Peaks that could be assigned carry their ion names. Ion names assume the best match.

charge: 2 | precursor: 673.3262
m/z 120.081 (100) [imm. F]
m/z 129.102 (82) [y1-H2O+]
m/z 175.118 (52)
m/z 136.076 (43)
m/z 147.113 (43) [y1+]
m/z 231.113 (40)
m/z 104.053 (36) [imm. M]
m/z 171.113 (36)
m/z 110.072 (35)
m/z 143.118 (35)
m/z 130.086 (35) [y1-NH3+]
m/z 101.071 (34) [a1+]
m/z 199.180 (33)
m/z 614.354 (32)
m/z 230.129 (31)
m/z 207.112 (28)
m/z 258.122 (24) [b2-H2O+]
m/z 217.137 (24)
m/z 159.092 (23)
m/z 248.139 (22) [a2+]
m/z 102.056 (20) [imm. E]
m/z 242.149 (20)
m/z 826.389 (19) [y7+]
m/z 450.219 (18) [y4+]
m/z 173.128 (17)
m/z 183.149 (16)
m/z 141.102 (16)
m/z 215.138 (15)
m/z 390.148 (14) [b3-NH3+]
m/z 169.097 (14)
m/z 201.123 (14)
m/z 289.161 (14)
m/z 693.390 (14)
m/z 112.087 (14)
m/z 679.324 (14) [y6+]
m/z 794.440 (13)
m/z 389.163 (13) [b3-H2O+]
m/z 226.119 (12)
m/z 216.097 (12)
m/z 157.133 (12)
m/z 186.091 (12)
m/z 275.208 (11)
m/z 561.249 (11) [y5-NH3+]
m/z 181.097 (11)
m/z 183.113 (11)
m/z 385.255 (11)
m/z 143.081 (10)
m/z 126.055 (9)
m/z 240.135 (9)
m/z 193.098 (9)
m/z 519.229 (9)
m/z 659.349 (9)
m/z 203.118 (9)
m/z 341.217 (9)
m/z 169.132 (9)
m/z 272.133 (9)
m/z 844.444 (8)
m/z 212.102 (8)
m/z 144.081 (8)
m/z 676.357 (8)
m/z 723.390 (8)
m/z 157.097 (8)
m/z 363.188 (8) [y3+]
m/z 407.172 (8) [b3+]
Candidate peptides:
1) QFMIFTQSSEK [99%]
PTMs: none
Formula: C60H92N14O19S
Matched intensity: 38%
Bond coverage: 6 of 10
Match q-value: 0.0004
Protein match: DCN1-like protein 1 (DCUN1D1, Q96GG9)
Location: 14-24
Residues the ladder does not order: Q1-M3, T6-Q7, S9-E10

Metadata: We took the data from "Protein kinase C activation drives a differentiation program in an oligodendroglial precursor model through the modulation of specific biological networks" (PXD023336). The biological material was derived from Homo sapiens. Sample details: strain: MO3.13 oligodendroglial cell line; material: cells; treatment: untreated control; medium: DMEM high glucose with 10% FBS. The protease here was trypsin. Spectra from Q Exactive, fragmentation method HCD.